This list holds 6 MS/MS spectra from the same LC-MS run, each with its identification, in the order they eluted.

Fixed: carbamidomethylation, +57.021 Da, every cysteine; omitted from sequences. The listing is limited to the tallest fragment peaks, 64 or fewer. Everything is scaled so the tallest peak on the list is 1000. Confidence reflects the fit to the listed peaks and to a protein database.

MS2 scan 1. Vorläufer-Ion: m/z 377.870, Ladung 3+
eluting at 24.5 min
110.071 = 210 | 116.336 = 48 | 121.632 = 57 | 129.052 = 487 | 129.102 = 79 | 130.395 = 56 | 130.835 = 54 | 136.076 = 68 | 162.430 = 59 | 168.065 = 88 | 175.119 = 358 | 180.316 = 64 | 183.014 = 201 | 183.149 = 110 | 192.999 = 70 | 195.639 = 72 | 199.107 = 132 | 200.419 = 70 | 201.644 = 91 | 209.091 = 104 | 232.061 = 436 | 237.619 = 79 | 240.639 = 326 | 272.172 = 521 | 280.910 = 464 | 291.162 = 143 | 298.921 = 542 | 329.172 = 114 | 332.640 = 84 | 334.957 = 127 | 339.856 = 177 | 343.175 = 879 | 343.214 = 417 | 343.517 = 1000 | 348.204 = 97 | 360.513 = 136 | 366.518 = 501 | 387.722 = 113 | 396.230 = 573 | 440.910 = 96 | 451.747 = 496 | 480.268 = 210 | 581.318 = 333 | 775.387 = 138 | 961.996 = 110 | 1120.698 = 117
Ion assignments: y(1) 175.12, y(2) 272.17, y(4) 480.27, y(4)++ 240.64, y(5) 581.32, y(5)++ 291.16, y(7)++ 396.23, y(9)+++ 339.86, y(8)-H2O++ 451.75, immonium H 110.07
Possible identities: {"NPEPLTHAPR": "99%"}
Chemical formula: C49H78N16O15
Precursor neutral mass: 1130.588 Da

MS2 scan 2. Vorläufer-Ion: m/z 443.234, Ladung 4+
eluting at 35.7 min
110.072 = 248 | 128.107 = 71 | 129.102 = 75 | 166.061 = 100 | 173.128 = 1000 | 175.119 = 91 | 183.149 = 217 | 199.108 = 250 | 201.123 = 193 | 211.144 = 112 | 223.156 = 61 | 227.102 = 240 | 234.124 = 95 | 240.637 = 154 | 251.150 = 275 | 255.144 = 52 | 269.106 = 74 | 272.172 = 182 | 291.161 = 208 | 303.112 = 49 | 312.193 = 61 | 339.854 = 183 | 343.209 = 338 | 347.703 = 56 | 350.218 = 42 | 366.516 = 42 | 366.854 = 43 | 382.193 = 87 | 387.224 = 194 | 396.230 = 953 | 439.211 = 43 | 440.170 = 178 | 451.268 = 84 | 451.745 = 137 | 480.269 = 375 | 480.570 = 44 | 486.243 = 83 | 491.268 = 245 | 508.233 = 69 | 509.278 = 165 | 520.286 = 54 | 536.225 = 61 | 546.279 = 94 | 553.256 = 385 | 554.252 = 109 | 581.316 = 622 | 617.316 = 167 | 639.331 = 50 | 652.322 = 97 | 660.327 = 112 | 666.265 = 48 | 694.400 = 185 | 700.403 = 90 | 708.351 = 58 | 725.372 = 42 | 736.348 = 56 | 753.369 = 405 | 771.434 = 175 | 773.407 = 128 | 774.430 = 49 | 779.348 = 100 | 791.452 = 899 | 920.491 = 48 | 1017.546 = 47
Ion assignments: y(1) 175.12, y(2) 272.17, y(3) 343.21, y(4) 480.27, y(4)++ 240.64, y(5) 581.32, y(5)++ 291.16, y(6) 694.40, y(6)++ 347.70, y(7) 791.45, y(7)++ 396.23, y(8) 920.49, y(9) 1017.55, y(9)++ 509.28, y(9)+++ 339.85, y(12)++ 660.33, y(13)+++ 486.24, b(2) 201.12, b(4) 451.27, b(6) 639.33, b(7) 753.37, y(2)-NH3 255.14, y(7)-NH3 774.43, y(7)-H2O++ 387.22, y(8)-H2O++ 451.75, b(7)-NH3 736.35, a(2) 173.13, a(7) 725.37, internal PL-CO 183.15, internal PE-CO 199.11, internal PL 211.14, internal IH-CO 223.16, internal PE 227.10, internal IH 251.15, internal HM 269.11, internal MGN 303.11, internal PLT 312.19, internal VIH 350.22, internal IHM 382.19, internal IHMG 439.21, internal HMGN 440.17, internal PLTHA 520.29, immonium H 110.07
Possible identities: {"TVIHMGNPEPLTHAPR": "99%"}
Chemical formula: C77H124N24O22S
Precursor neutral mass: 1768.907 Da

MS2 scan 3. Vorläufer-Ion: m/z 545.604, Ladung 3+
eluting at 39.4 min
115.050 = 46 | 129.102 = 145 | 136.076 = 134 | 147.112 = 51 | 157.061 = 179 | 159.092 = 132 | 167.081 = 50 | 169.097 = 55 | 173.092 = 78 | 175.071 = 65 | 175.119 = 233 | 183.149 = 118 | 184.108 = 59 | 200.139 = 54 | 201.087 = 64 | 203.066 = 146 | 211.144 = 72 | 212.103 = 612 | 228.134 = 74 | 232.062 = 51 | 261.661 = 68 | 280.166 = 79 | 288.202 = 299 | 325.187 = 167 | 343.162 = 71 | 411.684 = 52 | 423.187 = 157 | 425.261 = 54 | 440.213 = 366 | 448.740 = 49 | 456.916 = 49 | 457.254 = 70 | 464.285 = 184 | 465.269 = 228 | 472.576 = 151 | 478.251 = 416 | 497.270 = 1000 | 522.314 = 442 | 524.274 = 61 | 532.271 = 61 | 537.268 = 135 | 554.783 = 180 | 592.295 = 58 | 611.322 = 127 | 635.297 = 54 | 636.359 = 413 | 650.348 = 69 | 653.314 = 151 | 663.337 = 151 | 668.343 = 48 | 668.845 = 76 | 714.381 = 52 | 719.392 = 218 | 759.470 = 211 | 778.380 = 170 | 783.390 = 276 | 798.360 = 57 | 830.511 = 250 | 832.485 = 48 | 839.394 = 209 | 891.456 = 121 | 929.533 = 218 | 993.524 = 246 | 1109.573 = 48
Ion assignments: y(1) 175.12, y(2) 288.20, y(3) 425.26, y(4) 522.31, y(4)++ 261.66, y(5) 636.36, y(6) 783.39, y(7)++ 448.74, y(8) 993.52, y(8)++ 497.27, y(9)++ 554.78, y(10)++ 611.32, y(11)++ 668.34, y(12)+++ 478.25, b(2) 203.07, y(6)-CH4SO 719.39, y(8)-CH4SO 929.53, y(8)-CH4SO++ 465.27, a(2) 175.07, internal PNL 325.19, internal NLD 343.16, internal DPNL 440.21, internal PNLDP 537.27, internal PNLDPL 650.35, y(11)++ isotope 668.85
Possible identities: {"SDPNLDPLM(ox)NPHIR": "99%"}
Chemical formula: C69H111N21O23S
Precursor neutral mass: 1633.790 Da

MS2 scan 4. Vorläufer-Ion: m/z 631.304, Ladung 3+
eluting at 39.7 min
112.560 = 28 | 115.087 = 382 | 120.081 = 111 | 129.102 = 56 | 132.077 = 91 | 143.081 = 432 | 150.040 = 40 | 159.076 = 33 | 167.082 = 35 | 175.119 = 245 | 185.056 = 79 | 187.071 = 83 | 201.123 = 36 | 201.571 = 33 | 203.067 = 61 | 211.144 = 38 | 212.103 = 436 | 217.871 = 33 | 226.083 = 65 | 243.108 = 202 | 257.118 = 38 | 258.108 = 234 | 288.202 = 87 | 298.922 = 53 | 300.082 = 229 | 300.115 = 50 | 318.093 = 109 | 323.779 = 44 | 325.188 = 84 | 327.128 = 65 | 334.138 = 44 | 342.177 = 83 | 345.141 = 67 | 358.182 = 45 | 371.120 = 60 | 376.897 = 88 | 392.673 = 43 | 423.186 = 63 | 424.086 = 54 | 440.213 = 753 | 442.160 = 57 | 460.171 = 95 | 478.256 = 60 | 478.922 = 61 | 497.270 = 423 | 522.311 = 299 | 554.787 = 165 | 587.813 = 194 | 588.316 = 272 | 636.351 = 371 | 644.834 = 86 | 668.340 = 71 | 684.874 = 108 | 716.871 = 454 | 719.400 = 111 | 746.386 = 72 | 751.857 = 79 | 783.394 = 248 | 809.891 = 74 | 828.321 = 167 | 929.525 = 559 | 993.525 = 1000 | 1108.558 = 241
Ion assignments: y(1) 175.12, y(2) 288.20, y(4) 522.31, y(5) 636.35, y(6) 783.39, y(8) 993.53, y(8)++ 497.27, y(9) 1108.56, y(9)++ 554.79, y(11)++ 668.34, y(12)++ 716.87, b(2) 143.08, b(3) 258.11, b(4) 345.14, b(5) 460.17, y(8)-CH4SO 929.53, y(12)-CH4SO++ 684.87, b(4)-H2O 327.13, b(5)-H2O 442.16, a(2) 115.09, internal AD-CO 159.08, internal DS-H2O 185.06, internal AD 187.07, internal DS 203.07, internal PL 211.14, internal PN 212.10, internal DSD-H2O 300.08, internal DSD 318.09, internal PNL 325.19, internal PLM(ox) 358.18, internal DPNL 440.21
Possible identities: {"AADSDPNLDPLM(ox)NPHIR": "99%"}
Chemical formula: C79H126N24O28S
Precursor neutral mass: 1890.890 Da

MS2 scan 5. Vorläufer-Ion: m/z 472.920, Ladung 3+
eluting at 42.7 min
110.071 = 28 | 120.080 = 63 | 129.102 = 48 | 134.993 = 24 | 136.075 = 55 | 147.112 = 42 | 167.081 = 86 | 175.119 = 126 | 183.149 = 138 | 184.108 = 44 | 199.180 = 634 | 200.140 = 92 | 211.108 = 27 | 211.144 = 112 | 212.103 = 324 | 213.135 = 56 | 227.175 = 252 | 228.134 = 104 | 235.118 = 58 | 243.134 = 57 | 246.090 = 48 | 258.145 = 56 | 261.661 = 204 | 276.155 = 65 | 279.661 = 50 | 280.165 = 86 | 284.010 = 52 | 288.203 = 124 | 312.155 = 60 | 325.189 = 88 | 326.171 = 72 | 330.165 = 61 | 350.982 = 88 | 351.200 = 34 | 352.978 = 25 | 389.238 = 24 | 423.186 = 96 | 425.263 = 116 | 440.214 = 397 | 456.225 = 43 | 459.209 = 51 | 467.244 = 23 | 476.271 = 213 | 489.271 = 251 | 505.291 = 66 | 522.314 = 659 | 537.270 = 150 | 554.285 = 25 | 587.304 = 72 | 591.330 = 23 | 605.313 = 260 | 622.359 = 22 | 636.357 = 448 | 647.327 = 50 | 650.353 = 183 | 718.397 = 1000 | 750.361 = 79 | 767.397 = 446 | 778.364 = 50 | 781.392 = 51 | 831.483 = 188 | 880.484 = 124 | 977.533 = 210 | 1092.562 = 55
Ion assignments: y(1) 175.12, y(2) 288.20, y(3) 425.26, y(3)++ 213.14, y(4) 522.31, y(4)++ 261.66, y(5) 636.36, y(6) 767.40, y(7) 880.48, y(8) 977.53, y(8)++ 489.27, y(9) 1092.56, b(2) 212.10, b(3) 325.19, b(4) 440.21, b(5) 537.27, b(6) 650.35, b(7) 781.39, y(4)-NH3 505.29, b(4)-NH3 423.19, a(2) 184.11, a(6) 622.36, precursor-NH3+++ 467.24, internal PL-CO 183.15, internal NL-CO 200.14, internal PL 211.14, internal NL 228.13, internal PH 235.12, internal MN 246.09, internal LDP 326.17, internal PLMN 456.23, immonium H 110.07
Possible identities: {"PNLDPLMNPHIR": "99%"}
Chemical formula: C62H101N19O17S
Precursor neutral mass: 1415.738 Da

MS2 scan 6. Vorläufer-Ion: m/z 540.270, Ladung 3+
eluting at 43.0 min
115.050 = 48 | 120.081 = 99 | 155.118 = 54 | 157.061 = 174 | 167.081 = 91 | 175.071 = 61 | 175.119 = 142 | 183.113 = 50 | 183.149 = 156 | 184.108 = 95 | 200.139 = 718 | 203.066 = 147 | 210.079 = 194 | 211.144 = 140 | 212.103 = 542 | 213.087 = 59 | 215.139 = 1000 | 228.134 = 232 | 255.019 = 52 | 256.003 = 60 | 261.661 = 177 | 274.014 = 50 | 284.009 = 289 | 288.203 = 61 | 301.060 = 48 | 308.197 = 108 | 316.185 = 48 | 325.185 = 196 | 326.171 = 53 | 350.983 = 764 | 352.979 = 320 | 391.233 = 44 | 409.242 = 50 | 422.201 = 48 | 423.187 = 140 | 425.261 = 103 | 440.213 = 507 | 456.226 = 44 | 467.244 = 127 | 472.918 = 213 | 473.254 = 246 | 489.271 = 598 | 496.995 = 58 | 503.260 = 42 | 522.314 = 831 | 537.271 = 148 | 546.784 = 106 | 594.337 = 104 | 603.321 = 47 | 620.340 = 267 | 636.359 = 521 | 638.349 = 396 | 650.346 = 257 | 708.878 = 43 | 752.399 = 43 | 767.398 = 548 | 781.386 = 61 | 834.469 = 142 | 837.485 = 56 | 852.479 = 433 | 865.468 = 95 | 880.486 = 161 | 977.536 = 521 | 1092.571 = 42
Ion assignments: y(1) 175.12, y(2) 288.20, y(3) 425.26, y(4) 522.31, y(4)++ 261.66, y(5) 636.36, y(6) 767.40, y(7) 880.49, y(8) 977.54, y(8)++ 489.27, y(9) 1092.57, y(9)++ 546.78, y(10)++ 603.32, y(12)++ 708.88, y(12)+++ 472.92, b(2) 203.07, a(2) 175.07, internal PNL 325.19, internal LDP 326.17, internal DPNL 440.21, internal PLMN 456.23, y(12)+++ isotope 473.25
Possible identities: {"SDPNLDPLMNPHIR": "99%"}
Chemical formula: C69H111N21O22S
Precursor neutral mass: 1617.788 Da

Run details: The sample originates from Homo sapiens. Spectra were acquired by HCD fragmentation.